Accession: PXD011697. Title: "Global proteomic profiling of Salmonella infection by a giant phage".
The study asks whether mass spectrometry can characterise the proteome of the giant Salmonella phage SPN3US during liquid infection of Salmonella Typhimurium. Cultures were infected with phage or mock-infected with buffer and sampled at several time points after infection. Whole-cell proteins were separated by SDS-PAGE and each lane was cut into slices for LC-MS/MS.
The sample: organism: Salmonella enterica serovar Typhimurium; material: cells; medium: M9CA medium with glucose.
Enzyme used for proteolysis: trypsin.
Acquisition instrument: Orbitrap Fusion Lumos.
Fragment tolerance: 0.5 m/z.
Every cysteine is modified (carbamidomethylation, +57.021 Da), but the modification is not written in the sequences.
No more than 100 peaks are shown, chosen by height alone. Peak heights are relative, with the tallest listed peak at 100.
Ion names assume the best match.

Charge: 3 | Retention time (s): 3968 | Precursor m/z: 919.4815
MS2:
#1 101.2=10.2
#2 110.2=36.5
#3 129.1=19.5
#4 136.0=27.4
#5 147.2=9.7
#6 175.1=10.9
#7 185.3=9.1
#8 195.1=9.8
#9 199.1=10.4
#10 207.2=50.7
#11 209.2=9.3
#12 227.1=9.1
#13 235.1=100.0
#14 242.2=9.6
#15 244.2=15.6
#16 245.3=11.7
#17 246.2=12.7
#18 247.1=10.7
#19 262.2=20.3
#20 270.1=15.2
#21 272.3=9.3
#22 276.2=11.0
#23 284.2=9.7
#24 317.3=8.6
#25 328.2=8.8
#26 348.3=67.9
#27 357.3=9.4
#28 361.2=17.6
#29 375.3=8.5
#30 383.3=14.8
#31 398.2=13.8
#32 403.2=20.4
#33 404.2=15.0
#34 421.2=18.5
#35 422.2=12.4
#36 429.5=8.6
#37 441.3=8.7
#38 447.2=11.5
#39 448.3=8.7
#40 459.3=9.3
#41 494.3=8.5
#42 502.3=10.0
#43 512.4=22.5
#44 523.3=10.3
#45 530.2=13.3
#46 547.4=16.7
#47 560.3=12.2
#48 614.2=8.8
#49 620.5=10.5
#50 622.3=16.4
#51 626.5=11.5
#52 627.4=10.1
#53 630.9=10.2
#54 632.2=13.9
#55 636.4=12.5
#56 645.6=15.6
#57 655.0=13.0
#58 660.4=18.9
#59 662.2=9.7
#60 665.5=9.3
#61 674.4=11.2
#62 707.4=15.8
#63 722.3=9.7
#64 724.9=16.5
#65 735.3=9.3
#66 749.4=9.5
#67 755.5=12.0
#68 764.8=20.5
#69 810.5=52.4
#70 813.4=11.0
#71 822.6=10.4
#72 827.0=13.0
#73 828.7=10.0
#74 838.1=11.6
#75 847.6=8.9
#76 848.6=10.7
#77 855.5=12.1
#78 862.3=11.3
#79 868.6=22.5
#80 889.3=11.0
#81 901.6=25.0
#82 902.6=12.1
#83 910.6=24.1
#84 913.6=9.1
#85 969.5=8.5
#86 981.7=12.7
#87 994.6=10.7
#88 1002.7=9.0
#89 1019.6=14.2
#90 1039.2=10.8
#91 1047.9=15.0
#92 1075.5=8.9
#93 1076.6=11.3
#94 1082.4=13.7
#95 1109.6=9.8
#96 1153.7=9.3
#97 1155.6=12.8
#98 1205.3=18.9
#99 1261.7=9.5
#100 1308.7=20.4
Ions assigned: 110.2 imm(H), 136.0 imm(Y), 147.2 y1, 207.2 a2, 235.1 b2, 246.2 y2, 348.3 b3, 383.3 y3, 494.3 y4-18, 512.4 y4, 724.9 b14^2+ or y13-18^2+, 755.5 y6, 838.1 y15^2+ or b23^3+, 868.6 y7, 969.5 b9, 981.7 y8, 1019.6 y18^2+, 1153.7 b11, 1155.6 y21^2+, 1205.3 y22^2+, 1261.7 y23^2+, 1308.7 y11
Hits:
* AYIVSQGHLIAHGTPTEILQDEHVK - 99%
Formula: C123H194N34O38 | Share of listed intensity explained: 34% | Backbone bonds with an ion: 14 of 24 | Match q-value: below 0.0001 | Order taken from the database: A1-Y2, S5-G7, H8-L9, I10-A11, H12-T14, P15-E17, Q20-D21